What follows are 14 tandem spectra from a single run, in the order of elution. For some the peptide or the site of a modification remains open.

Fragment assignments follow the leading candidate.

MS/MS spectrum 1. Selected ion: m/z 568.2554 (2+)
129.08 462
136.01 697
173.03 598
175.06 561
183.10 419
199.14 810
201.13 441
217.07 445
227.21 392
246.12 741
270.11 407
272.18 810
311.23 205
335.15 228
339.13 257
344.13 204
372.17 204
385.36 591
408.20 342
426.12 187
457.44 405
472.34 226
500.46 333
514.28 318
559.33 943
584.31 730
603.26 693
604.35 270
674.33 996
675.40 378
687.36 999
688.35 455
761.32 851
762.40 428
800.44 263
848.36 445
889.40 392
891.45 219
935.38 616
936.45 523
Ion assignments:
  175.06 y1 +R
  272.18 y2 +P
  385.36 y3 +L
  603.26 y5 +CD
  674.33 y6 +A
  761.32 y7 +S
  848.36 y8 +S
  935.38 y9 +S
  201.13 b2 +EA
  372.17 y7-18^2
  183.10 b2-18
  270.11 b3-18
  173.03 a2
  559.33 parent-18^2
  604.35 y5 M+1
  675.40 y6 M+1
  762.40 y7 M+1
Top hit: EASSSACDLPR
How sure: 90%
Species: Homo sapiens

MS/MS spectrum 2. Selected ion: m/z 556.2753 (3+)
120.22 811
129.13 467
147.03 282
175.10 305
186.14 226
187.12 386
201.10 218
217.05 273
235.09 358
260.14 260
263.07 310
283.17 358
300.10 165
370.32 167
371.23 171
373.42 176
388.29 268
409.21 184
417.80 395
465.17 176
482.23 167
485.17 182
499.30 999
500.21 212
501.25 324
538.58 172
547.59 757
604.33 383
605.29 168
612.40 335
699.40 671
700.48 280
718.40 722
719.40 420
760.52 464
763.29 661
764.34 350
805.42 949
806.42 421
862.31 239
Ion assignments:
  147.03 y1 +K
  260.14 y2 +L
  388.29 y3 +Q
  501.25 y4 +I
  604.33 y5 +C
  718.40 y6 +N
  805.42 y7 +S
  760.52 y13^2
  263.07 b2 +FD
  763.29 b6
  862.31 b7 +V
  129.13 y1-18
  370.32 y3-18
  371.23 y3-17
  235.09 a2
  605.29 y5 M+1
  719.40 y6 M+1
  764.34 b6 M+1
  806.42 y7 M+1
Top hit: FDEKENVSNCIQLK
How sure: 90%
Species: Homo sapiens

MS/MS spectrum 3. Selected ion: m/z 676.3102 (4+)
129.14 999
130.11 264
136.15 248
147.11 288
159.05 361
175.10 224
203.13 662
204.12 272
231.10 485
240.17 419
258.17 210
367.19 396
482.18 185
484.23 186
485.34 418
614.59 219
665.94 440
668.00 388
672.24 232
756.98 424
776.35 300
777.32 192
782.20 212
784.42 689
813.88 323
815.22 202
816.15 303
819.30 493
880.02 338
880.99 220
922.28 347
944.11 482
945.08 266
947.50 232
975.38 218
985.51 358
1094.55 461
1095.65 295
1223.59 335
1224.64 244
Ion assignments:
  147.11 y1 +K
  484.23 y4 +HTV
  975.38 y9
  665.94 y12^2 +HFA
  482.18 y13^3 +L
  815.22 y14^2 +W
  880.02 y15^2 +E
  944.11 y17^2 +GA
  782.20 y21^3
  231.10 b2 +TE
  816.15 b7
  129.14 y1-18
  203.13 a2
  159.05 immonium W
Top hit: TEQKEAEGAEWLHFASCGEDHTVK
How sure: 90%
Species: Homo sapiens

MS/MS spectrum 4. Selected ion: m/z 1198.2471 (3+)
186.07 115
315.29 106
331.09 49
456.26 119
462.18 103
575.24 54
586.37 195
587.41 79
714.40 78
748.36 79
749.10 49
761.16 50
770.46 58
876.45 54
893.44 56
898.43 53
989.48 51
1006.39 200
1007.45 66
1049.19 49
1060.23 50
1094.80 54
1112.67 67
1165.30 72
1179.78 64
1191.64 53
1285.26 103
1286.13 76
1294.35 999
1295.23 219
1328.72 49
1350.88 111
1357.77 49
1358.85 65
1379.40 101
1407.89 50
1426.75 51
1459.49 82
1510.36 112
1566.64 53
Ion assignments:
  456.26 y4
  770.46 y7 +GQE
  1094.80 y20^2
  1294.35 y24^2
  1350.88 y25^2 +I
  1407.89 y26^2 +N
  1459.49 y27^2 +C
  1566.64 y29^2 +LT
  186.07 b2 +NA
  315.29 b3 +E
  462.18 b4 +F
  575.24 b5 +L
  893.44 b8 +TCN
  1006.39 b9 +I
  1285.26 y24-18^2
  876.45 b8-17
  989.48 b9-17
  1007.45 b9 M+1
Top hit: NAEFLTCNIPTSNASNNMVTTEKVENGQEPVIK
How sure: 90%
Species: Homo sapiens

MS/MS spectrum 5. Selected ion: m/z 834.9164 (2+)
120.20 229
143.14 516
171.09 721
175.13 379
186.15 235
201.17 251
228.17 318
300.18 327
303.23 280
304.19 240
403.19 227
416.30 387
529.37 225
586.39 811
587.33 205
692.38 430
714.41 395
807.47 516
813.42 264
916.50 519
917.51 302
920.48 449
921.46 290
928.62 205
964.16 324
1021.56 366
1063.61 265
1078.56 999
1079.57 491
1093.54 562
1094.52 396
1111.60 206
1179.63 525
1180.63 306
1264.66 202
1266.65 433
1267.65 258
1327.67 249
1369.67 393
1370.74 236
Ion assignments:
  175.13 y1 +R
  303.23 y2 +Q
  416.30 y3 +L
  529.37 y4 +I
  692.38 y5 +Y
  807.47 y6 +D
  920.48 y7 +L
  1021.56 y8 +T
  1078.56 y9 +G
  1179.63 y10 +T
  1266.65 y11 +S
  1369.67 y12 +C
  171.09 b2 +VA
  300.18 b3 +E
  403.19 b4 +C
  143.14 a2
  921.46 y7 M+1
  1079.57 y9 M+1
  1180.63 y10 M+1
  1267.65 y11 M+1
  1370.74 y12 M+1
Top hit: VAECSTGTLDYILQR
How sure: 90%
Species: Homo sapiens

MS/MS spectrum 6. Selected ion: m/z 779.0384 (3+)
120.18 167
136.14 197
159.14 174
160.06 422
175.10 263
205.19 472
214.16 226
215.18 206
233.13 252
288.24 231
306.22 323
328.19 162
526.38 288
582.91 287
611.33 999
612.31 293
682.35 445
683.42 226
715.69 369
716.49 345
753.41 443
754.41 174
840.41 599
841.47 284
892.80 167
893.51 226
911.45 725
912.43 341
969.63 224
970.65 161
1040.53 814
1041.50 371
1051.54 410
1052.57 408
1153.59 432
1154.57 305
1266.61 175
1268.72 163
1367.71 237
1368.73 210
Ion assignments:
  175.10 y1 +R
  306.22 y2 +M
  611.33 y5 +PHA
  682.35 y6 +A
  753.41 y7 +A
  840.41 y8 +S
  911.45 y9 +A
  1040.53 y10 +E
  1153.59 y11 +L
  1266.61 y12 +L
  1367.71 y13 +T
  892.80 y18^2
  233.13 b2 +MT
  288.24 y2-18
  526.38 b12-18^2
  582.91 b13-18^2
  205.19 a2
  120.18 immonium F
  612.31 y5 M+1
  683.42 y6 M+1
  754.41 y7 M+1
  841.47 y8 M+1
  912.43 y9 M+1
  1041.50 y10 M+1
  1154.57 y11 M+1
  1368.73 y13 M+1
Top hit: MTGGGFGGCTVTLLEASAAPHAMR
How sure: 90%
Species: Homo sapiens

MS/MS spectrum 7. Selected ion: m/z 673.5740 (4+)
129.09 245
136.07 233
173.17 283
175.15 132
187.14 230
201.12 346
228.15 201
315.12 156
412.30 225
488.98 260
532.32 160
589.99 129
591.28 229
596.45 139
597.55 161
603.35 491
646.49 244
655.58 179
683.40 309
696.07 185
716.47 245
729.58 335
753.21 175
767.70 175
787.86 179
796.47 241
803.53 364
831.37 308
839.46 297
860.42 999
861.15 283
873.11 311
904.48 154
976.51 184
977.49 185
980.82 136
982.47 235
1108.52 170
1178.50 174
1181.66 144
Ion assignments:
  175.15 y1 +R
  839.46 y7
  976.51 y8 +H
  488.98 y8^2
  1178.50 y10 +CV
  589.99 y10^2
  646.49 y11^2 +I
  696.07 y12^2 +V
  873.11 y15^2 +PEQ
  831.37 y21^3
  860.42 y22^3 +S
  201.12 b2 +IS
  173.17 a2
  136.07 immonium Y
Top hit: ISMFCHVEPEQVICVHDVSSIYR
How sure: 90%
Species: Homo sapiens

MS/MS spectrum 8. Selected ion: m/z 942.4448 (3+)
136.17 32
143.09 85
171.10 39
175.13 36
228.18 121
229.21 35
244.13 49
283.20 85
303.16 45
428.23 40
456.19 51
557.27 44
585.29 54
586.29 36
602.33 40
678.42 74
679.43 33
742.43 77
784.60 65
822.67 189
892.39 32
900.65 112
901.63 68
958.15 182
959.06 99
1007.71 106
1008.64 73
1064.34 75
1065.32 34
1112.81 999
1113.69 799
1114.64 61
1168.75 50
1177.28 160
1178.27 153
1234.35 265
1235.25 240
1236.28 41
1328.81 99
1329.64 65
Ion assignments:
  175.13 y1 +R
  283.20 y4^2 +YQV
  678.42 y5 +L
  892.39 y7 +VD
  784.60 y13^2
  900.65 y15^2 +CE
  958.15 y16^2 +D
  1064.34 y18^2 +LV
  1112.81 y19^2 +P
  1177.28 y20^2 +E
  1234.35 y21^2 +N
  171.10 b2 +GI
  228.18 b3 +G
  602.33 b6 +MNE
  585.29 b6-17
  143.09 a2
  1007.71 y17^2 or y8
  136.17 immonium Y
  679.43 y5 M+1
Top hit: GIGMNEPLVDCEGYPRSDVDLYQVR
How sure: 90%
Species: Homo sapiens

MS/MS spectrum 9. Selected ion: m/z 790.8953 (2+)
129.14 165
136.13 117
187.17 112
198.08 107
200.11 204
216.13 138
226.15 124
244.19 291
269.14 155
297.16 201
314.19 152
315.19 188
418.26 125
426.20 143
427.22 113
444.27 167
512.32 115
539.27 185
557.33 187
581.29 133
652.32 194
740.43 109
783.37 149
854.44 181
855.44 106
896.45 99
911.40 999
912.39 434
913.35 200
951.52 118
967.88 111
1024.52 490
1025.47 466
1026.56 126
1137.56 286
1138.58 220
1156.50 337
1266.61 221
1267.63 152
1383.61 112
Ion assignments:
  244.19 y2 +PK
  418.26 y4 +CA
  581.29 y5 +Y
  652.32 y6 +A
  783.37 y7 +M
  854.44 y8 +A
  911.40 y9 +G
  1024.52 y10 +L
  1137.56 y11 +L
  216.13 b3 +AGS
  444.27 b5 +VE
  557.33 b6 +L
  226.15 y2-18
  198.08 b3-18
  297.16 b4-18
  426.20 b5-18
  539.27 b6-18
  129.14 b2 or y1-18
  315.19 y3 or b4
  1266.61 y12 or b13
  136.13 immonium Y
  855.44 y8 M+1
  912.39 y9 M+1
  1138.58 y11 M+1
Top hit: AGSVELLGAMAYCAPK
How sure: 90%
Species: Homo sapiens

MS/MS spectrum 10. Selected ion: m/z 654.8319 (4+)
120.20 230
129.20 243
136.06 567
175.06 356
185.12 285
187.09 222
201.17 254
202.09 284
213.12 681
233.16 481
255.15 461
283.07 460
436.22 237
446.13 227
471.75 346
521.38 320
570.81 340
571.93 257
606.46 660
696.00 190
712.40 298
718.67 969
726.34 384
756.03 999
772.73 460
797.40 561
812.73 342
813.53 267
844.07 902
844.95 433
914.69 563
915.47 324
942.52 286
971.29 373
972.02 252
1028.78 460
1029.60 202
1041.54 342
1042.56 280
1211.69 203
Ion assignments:
  175.06 y1 +R
  1041.54 y9
  521.38 y9^2
  570.81 y10^2 +V
  1211.69 y11 +A
  606.46 y11^2
  712.40 y13^2 +LV
  756.03 y14^2 +S
  812.73 y15^2 +I
  914.69 y17^2 +CT
  971.29 y18^2 +I
  1028.78 y19^2 +D
  718.67 y20^3 +P
  772.73 y21^3 +Y
  202.09 b3 +GGS
  283.07 b4-18
  446.13 b5-18
  436.22 a5
  136.06 immonium Y
  1042.56 y9 M+1
Top hit: GGSVYPDICTISLVAVSDVNKHADR
How sure: 90%
Species: Homo sapiens

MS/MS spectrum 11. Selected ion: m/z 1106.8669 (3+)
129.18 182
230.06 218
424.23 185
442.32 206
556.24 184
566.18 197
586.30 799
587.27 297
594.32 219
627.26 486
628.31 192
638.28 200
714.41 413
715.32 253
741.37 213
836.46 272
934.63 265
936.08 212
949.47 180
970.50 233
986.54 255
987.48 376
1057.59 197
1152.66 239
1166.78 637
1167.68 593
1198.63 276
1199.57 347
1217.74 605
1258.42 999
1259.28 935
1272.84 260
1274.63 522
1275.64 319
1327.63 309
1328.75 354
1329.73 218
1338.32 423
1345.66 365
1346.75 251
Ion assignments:
  836.46 y7
  949.47 y8 +L
  1274.63 y11 +PEV
  638.28 y11^2
  1345.66 y12 +A
  934.63 y16^2
  1166.78 y20^2
  594.32 b11^2
  129.18 y1-18
  1057.59 y18-18^2
  442.32 b4-18
  556.24 b5-18
  627.26 b6-18
  741.37 b7-17
  970.50 b9-17
  987.48 b9 or b17^2
  1328.75 y23-18^2 or y12-17
  628.31 b6-18 M+1
  1275.64 y11 M+1
  1346.75 y12 M+1
Top hit: ETTQNALQTPCYTPYYVAPEVLGPEKYDK
How sure: 60%
Could also be: something unlisted (40%)

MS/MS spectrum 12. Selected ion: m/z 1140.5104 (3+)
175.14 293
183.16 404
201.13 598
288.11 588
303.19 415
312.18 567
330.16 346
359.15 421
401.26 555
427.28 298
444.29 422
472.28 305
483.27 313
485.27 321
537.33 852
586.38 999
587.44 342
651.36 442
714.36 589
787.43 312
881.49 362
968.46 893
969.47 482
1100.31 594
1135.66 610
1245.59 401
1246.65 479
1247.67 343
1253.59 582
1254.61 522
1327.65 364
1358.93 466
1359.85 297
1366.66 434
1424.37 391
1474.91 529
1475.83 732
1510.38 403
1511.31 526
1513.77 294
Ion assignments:
  175.14 y1 +R
  303.19 y3 +GA
  537.33 y5 +PH
  651.36 y6 +N
  881.49 y8 +TE
  968.46 y9 +S
  1253.59 y12 +DGL
  1366.66 y13 +L
  1513.77 y14 +F
  1100.31 y21^2
  1135.66 y22^2 +A
  1358.93 y26^2
  1474.91 y28^2 +CE
  1510.38 y29^2 +A
  201.13 b2 +LS
  330.16 b3 +E
  401.26 b4 +A
  472.28 b5 +A
  183.16 b2-18
  312.18 b3-18
  969.47 y9 M+1
  1254.61 y12 M+1
Top hit: LSEAACEDEDSASEGLGELFLDGLSTENPHGAR
How sure: 90%
Species: Homo sapiens

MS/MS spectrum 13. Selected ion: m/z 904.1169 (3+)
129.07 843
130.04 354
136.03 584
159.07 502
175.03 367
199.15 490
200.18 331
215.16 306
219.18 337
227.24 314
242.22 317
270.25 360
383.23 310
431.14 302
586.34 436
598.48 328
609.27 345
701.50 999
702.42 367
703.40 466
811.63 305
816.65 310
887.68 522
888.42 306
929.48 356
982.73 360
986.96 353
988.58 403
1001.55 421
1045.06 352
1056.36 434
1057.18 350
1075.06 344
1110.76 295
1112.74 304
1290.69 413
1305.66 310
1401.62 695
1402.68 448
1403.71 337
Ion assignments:
  175.03 y1 +R
  609.27 y5
  1401.62 y13
  701.50 y13^2
  887.68 y17^2
  1001.55 y19^2 +QV
  1075.06 y20^2 +F
  219.18 b2 +AF
  431.14 b4-18
  1110.76 y10 or b10
  136.03 immonium Y
  1402.68 y13 M+1
Top hit: AFTELFQVACAKPPPLGLCDYPSSR
How sure: 90%
Species: Homo sapiens

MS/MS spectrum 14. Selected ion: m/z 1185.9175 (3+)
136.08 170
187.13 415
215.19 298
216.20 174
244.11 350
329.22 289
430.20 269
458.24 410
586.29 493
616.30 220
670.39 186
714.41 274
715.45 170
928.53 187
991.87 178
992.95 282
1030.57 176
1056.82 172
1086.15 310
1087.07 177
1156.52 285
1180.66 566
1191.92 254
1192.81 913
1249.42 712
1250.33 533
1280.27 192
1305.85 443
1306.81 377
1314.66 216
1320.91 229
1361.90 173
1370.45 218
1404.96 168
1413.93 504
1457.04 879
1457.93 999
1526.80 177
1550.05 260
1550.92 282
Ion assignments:
  670.39 y6
  1314.66 y12
  1526.80 y14 +PD
  1086.15 y19^2
  1191.92 y21^2 +PD
  1249.42 y22^2 +N
  1305.85 y23^2 +I
  1457.04 y26^2 +SSQ
  1550.05 y27^2 +W
  215.19 b2 +TL
  329.22 b3 +N
  458.24 b4 +E
  714.41 b6-17
  928.53 b8-18
  1156.52 b10-17
  187.13 a2
  430.20 a4
  616.30 a5
Top hit: TLNEWSSQINPDLVREFPDVLECTVSHAVEK
How sure: 90%
Species: Homo sapiens

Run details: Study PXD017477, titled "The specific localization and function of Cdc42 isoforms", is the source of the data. The analysed material came from Homo sapiens. The study asks whether the two splice isoforms of CDC42, the ubiquitous (CDC42u) and the brain isoform (CDC42b), bind different partners. GFP-tagged constitutively active forms of each isoform, and a GFP-only control, were expressed in HEK cells and pulled down with GFP-Trap beads. Co-precipitated proteins were identified by LC-MS/MS with 4 replicates per condition. Recorded for this sample: strain: HEK; material: cell lysate; extract: GFP-Trap immunoprecipitation, on-bead trypsin/LysC digest; time: 2 days after transfection. The proteins were cleaved with trypsin. Recorded with HCD fragmentation (instrument: Orbitrap Fusion). Fragment m/z values are accurate only to about 0.5.